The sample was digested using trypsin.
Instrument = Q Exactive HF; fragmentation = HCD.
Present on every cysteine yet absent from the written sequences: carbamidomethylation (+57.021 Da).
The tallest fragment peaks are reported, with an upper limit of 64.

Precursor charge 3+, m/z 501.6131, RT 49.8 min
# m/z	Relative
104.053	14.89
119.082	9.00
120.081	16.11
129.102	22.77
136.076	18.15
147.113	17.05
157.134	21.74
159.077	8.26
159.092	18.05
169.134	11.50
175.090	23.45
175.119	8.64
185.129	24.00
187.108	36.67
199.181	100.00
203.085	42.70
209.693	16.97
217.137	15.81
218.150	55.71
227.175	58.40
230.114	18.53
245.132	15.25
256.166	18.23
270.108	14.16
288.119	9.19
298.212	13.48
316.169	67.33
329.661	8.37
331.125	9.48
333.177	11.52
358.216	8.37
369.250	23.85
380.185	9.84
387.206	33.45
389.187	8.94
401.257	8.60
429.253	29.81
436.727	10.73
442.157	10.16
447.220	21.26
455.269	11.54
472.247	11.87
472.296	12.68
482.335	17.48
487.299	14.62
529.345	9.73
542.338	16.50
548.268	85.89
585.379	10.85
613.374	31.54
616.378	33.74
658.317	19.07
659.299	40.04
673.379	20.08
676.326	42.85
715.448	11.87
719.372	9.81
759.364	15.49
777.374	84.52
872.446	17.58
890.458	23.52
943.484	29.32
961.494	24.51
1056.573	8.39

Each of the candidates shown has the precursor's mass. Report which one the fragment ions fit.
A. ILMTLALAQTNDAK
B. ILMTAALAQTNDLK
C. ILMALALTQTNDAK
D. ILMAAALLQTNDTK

C fits best. Matched b and y ions by option: 8 for A, 3 for B, 15 for C and 4 for D.

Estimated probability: 0.99
Peaks accounted for: a2+ 199.18 | y5+ 548.27 | y7+ 777.37 | int LMA 316.17 | b2+ 227.18 | y2+ 218.15 | y6+ 676.33 | int MA 203.09 | y6-NH3+ 659.30 | int MALA 387.21 | b6+ 613.37 | b4+ 429.25 | y9-H2O+ 943.48 | y9+ 961.49 | int AL 185.13 | int ALAL 369.25 | y8+ 890.46 | int MA-CO 175.09 | y1-H2O+ 129.10 | int AL-CO 157.13 | y4+ 447.22 | y6-H2O+ 658.32 | int TQ 230.11 | int ALA 256.17 | y8-H2O+ 872.45 | y1+ 147.11 | b5+ 542.34 | int LM-CO 217.14 | y7-H2O+ 759.36 | int LM 245.13 | imm(M) 104.05 | int LAL 298.21 | y9-H2O++ 472.25 | y3+ 333.18 | a6+ 585.38 | y8-H2O++ 436.73 | y7-H2O++ 380.19 | int TND 331.13 | y7++ 389.19 | a4+ 401.26 | y10-H2O+ 1056.57 | y6-H2O++ 329.66 | b3+ 358.22